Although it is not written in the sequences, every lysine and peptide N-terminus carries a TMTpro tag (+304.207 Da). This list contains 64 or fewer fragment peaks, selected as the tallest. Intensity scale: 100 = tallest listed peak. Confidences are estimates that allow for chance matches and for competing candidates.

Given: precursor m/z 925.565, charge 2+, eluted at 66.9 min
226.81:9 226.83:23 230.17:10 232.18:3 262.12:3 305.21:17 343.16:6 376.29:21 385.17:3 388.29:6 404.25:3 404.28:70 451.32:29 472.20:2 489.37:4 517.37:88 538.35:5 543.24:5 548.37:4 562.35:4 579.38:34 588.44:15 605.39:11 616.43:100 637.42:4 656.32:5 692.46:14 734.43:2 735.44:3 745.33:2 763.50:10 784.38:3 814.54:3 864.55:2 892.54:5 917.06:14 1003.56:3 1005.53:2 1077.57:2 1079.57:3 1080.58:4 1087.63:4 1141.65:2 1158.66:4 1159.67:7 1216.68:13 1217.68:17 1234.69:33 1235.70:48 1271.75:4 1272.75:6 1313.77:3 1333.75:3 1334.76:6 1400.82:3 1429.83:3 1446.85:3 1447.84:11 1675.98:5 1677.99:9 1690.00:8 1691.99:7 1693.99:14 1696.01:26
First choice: VLVP[Oxidation]TQEAIQK (prob. 70%)
Neutral mass: 1849.115 Da
Peak identities:
  305.21 whole tag
  343.16 int P[Oxidation]TQ
  376.29 a1
  404.28 b1
  451.32 y1
  472.20 int P[Oxidation]TQE
  489.37 a2
  517.37 b2
  543.24 int P[Oxidation]TQEA
  562.35 y2-NH3
  579.38 y2
  588.44 a3
  616.43 b3
  656.32 int P[Oxidation]TQEAI
  692.46 y3
  763.50 y4
  892.54 y5
  917.06 precursor-NH3++
  1003.56 y6-NH3
  1087.63 b7
  1141.65 b8-NH3
  1158.66 b8
  1216.68 y8-H2O
  1217.68 y8-H2O isotope
  1234.69 y8
  1235.70 y8 isotope
  1271.75 b9
  1272.75 b9 isotope
  1333.75 y9
  1429.83 y10-NH3
  1446.85 y10

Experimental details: The digesting enzyme was trypsin. The measurements were made on Orbitrap Fusion Lumos.